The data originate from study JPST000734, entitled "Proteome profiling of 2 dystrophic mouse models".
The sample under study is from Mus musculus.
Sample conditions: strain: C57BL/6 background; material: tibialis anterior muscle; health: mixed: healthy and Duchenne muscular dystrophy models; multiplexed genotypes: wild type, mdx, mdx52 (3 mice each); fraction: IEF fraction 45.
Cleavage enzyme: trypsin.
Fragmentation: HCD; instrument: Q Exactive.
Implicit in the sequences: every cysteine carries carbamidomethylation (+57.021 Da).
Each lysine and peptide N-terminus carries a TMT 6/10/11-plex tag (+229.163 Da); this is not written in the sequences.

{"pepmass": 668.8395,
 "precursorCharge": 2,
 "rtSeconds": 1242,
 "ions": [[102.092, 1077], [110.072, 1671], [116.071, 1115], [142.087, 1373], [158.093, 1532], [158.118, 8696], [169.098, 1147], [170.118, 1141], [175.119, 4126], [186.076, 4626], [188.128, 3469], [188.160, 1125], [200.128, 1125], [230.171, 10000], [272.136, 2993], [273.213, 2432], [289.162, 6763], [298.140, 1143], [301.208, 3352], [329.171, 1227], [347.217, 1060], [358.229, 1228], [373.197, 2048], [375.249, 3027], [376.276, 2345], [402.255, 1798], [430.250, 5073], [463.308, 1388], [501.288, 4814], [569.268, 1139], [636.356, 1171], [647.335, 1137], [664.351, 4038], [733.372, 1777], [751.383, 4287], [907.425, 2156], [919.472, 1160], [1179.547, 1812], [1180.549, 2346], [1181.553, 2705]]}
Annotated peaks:
175.119: y1
289.162: y2
907.425: y8
301.208: b1
430.250: b2
501.288: b3
664.351: b4
751.383: b5
919.472: b7
158.093: y1-NH3
272.136: y2-NH3
569.268: y5-NH3
733.372: b5-H2O
273.213: a1
402.255: a2
636.356: a4
169.098: int PA
298.140: int PAE
230.171: whole tag
Sequence: AEAYSPAENR [firm]
Modifications: only the fixed ones; Elemental formula: C54[13C]4H90N15[15N]O20; Theoretical neutral mass: 1335.6622 Da; Precursor mass error: +1.7 ppm; Cleavages seen: 8 of 9; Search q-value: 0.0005; Protein match: ATP-binding cassette sub-family D member 2 (Abcd2, Q61285); Position in protein: 54-63; Organism: Mus musculus; Order taken from the database: P6-A7